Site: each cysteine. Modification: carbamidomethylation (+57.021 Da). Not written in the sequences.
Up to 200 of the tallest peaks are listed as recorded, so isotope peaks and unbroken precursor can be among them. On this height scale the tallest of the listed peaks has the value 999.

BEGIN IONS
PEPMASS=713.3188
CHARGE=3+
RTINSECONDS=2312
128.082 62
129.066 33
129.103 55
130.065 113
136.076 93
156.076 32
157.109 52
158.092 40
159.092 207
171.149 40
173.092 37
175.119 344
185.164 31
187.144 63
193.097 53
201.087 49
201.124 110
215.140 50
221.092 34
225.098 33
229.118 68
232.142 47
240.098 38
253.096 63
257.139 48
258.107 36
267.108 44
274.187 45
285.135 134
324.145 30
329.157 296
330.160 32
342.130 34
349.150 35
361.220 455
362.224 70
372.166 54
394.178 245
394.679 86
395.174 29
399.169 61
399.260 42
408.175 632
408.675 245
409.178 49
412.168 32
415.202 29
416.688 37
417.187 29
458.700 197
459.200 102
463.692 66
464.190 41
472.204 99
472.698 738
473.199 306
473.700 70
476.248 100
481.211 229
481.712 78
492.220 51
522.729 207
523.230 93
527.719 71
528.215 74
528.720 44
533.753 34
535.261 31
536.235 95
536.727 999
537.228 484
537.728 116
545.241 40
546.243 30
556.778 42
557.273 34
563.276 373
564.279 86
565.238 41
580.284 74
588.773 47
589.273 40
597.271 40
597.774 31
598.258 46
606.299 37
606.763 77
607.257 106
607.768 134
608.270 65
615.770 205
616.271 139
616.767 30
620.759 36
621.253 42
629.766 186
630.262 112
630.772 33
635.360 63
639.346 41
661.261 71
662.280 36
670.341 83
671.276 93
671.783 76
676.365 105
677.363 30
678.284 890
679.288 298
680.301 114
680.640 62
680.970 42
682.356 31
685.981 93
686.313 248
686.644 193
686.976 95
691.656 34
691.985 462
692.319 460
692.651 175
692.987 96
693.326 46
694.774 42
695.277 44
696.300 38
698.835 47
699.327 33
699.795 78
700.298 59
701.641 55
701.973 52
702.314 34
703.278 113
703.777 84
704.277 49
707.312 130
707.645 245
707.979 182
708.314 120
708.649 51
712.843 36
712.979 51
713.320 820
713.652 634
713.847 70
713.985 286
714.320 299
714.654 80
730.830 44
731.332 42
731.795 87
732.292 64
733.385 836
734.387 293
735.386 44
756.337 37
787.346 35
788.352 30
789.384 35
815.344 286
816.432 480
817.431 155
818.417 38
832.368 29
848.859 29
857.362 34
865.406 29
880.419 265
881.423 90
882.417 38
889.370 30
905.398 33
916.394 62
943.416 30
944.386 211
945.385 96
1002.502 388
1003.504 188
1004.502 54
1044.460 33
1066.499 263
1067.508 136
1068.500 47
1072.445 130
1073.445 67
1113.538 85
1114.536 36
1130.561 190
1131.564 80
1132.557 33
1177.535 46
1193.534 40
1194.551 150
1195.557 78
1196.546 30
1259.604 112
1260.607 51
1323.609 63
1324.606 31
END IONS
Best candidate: RGDYADHQ(+0.98)QWM(+15.99)GLSDSVR (99%)
Modifications: deamidation on Q8 and oxidation on M11
Molecular formula: C89H132N28O32S
Mass error: +2.9 ppm
Share of listed intensity explained: 71%
Cleavages seen: 14 of 17
Protein's organism: Homo sapiens
Assigned peaks: 536.727 is b9++, 678.284 is b6, 733.385 is y7, 713.320 is precursor+++, 472.698 is b8++, 713.652 is precursor+++ isotope, 408.175 is b7++, 537.228 is b9++ isotope, 691.985 is precursor-CH4SO+++, 692.319 is precursor-CH4SO+++ isotope, 361.220 is y3, 1002.502 is y9-CH4SO, 563.276 is y5, 175.119 is y1, 473.199 is b8++ isotope, 714.320 is precursor+++ 3rd isotope, 679.288 is b6 isotope, 329.157 is b3, 734.387 is y7 isotope, 713.985 is precursor+++ 2nd isotope, 815.344 is b7, 880.419 is y8, 1066.499 is y9, 408.675 is b7++ isotope, 707.645 is precursor-NH3+++, 944.386 is b8, 159.092 is imm. W, 1130.561 is y10-CH4SO, 1003.504 is y9-CH4SO isotope, 629.766 is b10++, 707.979 is precursor-NH3+++ isotope, 692.651 is precursor-CH4SO+++ 2nd isotope, 1194.551 is y10, 1067.508 is y9 isotope, 707.312 is precursor-H2O+++, 1072.445 is b9, 708.314 is precursor-NH3+++ 2nd isotope, 537.728 is b9++ 2nd isotope, 703.278 is b11++, 1259.604 is y11-CH4SO, 630.262 is b10++ isotope, 201.124 is internal LS, 676.365 is y6, 476.248 is y4, 945.385 is b8 isotope, 692.987 is precursor-CH4SO+++ 3rd isotope, 136.076 is imm. Y, 881.423 is y8 isotope, 731.795 is b12++, 564.279 is y5 isotope, 703.777 is b11++ isotope, 1131.564 is y10-CH4SO isotope, 1195.557 is y10 isotope, 528.215 is b9-NH3++, 527.719 is b9-H2O++, 661.261 is b6-NH3, 362.224 is y3 isotope, 473.700 is b8++ 2nd isotope, 1073.445 is b9 isotope, 463.692 is b8-H2O++, 732.292 is b12++ isotope, 1323.609 is y11, 916.394 is a8, 399.169 is b7-H2O++, 1004.502 is y9-CH4SO 2nd isotope, 157.109 is y1-H2O, 1260.607 is y11-CH4SO isotope, 708.649 is precursor-NH3+++ 3rd isotope, 492.220 is b4, 704.277 is b11++ 2nd isotope, 409.178 is b7++ 2nd isotope, 698.835 is y12-CH4SO++, 588.773 is y10-H2O++, 1177.535 is y10-NH3, 274.187 is y2, 695.277 is b11-NH3++ isotope, 730.830 is y12++, 267.108 is internal HQ(+0.98), 735.386 is y7 2nd isotope, 528.720 is b9-NH3++ isotope, 621.253 is b10-NH3++, 731.332 is y12++ isotope, 694.774 is b11-NH3++, 464.190 is b8-H2O++ isotope, 589.273 is y10-H2O++ isotope, 158.092 is y1-NH3, 545.241 is b5-H2O, 258.107 is internal Q(+0.98)Q, 620.759 is b10-H2O++, 787.346 is a7, 533.753 is y9++, 905.398 is y15++, 330.160 is b3 isotope, 156.076 is b3-H2O++, 1324.606 is y11 isotope, 788.352 is a7 isotope, 889.370 is b15++, 677.363 is y6 isotope

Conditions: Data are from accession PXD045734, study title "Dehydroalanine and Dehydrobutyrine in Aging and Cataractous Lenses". Sample organism: Homo sapiens. Conditions of this sample: material: lens fiber cells; extract: urea-soluble fraction; lens region: inner nucleus. Peptides were generated by digestion with trypsin. Instrument and fragmentation method: Q Exactive, HCD.